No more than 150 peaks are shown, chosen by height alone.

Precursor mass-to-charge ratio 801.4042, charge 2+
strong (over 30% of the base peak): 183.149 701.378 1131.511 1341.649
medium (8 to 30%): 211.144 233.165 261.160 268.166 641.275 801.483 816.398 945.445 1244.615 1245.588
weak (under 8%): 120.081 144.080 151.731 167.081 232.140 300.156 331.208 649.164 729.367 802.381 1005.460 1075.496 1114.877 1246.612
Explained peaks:
232.14 y2 +GR
331.21 y3 +V
701.38 y6 +PC[+57.0215]I
816.40 y7 +D
945.45 y8 +E
1131.51 y10 +GE
1341.65 y12 +PL
261.16 b2 +IF
233.17 a2
183.15 internal-PL-CO
211.14 internal-PL
268.17 internal-PLG
300.16 internal-LGE
641.28 internal-PLGEED
120.08 imm(F)
Candidate: IFPLGEEDPC[+57.0215]IVGR
Match probability: 0.99
Mods: carbamidomethylation on C10; Formula: C71H112N18O22S; Calculated mass: 1600.7919 Da; Precursor mass error: +1.2 ppm; Cleavages seen: 7 of 13; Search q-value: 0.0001; Protein match: Nidogen-1 isoform X1 (LOC113497286, A0A7E5VWB2); Residues: 548-561; Protein's organism: Trichoplusia ni

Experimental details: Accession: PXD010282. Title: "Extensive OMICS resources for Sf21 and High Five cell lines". Species in the dataset: Spodoptera frugiperda and Trichoplusia ni. Experimental condition: strain: High Five; material: cells; extract: tryptic peptides, high pH reversed-phase prefractionated; method: MaxQuant Andromeda peak list, HCD FTMS. Peptides were generated by digestion with trypsin. Note that fragments of known charge are reported as if singly charged.